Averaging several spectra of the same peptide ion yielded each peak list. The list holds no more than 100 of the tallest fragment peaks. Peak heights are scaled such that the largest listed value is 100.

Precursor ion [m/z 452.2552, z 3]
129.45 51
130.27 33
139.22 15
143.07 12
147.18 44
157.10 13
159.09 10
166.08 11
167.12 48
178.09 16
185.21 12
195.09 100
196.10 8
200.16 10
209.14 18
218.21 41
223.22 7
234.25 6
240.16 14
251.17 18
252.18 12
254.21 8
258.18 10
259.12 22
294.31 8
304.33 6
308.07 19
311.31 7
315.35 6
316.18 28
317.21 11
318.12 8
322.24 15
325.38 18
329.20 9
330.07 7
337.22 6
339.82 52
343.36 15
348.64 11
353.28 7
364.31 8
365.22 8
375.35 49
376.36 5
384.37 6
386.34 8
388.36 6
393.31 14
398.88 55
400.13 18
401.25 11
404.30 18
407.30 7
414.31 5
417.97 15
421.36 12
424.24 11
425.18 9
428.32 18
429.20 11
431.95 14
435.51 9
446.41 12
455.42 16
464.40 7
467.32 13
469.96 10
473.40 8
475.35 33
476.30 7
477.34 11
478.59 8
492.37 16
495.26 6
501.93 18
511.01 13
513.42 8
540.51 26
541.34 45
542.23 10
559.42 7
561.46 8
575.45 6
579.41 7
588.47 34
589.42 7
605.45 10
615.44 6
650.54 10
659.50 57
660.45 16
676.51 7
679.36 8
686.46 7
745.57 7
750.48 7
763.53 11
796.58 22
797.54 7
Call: QM[Oxidation]GLIHAIASVAK
Match probability: 99%
Mods: oxidation on M2; Elemental formula: C59H103N17O17S; Theoretical neutral mass: 1353.7439 Da; Share of listed intensity explained: 40%; Bond coverage: 9 of 12
Interpreted peaks:
y1 147.18
y2-H2O 200.16
y2 218.21
b2-H2O 258.18
b2-NH3 259.12
b3-NH3 316.18
b6-H2O^2 339.82
b6^2 348.64
b7-H2O^2 375.35
b7^2 384.37
y4-H2O 386.34
y8^2 398.88
y4 404.30
y9^2 455.42
y5 475.35
y11^2 540.51
b5-H2O 541.34
b5-H2O M+1 542.23
b5 559.42
y6 588.47
y6 M+1 589.42
y7 659.50
y7 M+1 660.45
b6-NH3 679.36
y8 796.58
y8 M+1 797.54

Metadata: The sample derives from Zea mays. Which fragmentation method? HCD. The fragment scans are low resolution (about ±0.5 m/z).